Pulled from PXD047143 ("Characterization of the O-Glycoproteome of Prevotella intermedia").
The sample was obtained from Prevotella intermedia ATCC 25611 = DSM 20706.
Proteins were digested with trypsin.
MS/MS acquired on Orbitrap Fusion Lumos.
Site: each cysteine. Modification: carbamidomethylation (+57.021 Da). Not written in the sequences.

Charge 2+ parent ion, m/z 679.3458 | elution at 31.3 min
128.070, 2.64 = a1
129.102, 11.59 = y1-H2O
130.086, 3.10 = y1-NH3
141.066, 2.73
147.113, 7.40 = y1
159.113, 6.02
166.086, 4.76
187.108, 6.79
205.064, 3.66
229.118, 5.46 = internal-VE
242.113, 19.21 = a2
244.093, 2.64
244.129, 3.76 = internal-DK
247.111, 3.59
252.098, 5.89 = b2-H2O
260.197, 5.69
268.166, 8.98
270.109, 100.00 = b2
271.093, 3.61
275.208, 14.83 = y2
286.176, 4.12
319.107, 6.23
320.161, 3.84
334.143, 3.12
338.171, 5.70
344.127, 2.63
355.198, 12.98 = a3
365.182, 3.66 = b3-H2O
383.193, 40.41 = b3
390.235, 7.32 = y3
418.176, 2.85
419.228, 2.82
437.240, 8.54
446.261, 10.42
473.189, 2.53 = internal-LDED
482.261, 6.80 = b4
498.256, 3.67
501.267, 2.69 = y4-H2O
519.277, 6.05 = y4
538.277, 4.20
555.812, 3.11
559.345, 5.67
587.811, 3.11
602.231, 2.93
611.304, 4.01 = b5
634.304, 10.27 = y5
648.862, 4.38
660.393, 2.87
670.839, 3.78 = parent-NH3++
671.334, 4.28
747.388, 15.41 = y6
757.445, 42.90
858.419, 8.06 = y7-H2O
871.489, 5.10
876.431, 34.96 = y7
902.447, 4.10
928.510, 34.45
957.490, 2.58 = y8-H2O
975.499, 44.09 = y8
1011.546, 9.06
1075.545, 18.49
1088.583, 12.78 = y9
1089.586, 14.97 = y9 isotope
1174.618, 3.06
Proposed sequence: [+26.0157]-ENIVELDEDKK, 90%
Share of listed intensity explained: 62%
Cleavages seen: 9 of 10
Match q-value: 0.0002
Measured neutral mass: 1356.677 Da